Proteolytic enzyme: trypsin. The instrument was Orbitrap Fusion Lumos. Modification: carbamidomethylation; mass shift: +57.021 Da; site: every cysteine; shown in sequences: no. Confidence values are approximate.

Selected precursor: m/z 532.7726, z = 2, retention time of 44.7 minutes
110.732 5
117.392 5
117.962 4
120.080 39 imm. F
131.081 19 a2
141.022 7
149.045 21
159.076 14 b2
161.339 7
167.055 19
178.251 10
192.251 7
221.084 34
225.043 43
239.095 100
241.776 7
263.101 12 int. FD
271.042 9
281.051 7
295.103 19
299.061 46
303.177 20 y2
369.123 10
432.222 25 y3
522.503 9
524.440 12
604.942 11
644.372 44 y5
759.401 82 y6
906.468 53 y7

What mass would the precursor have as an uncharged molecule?
Result 1063.531 Da; calc: (m/z − 1.00728) × 2.

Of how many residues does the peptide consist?
9 residues long.

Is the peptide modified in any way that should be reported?
No reportable modification.

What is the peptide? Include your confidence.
{"SAFDLVEQR": 0.99}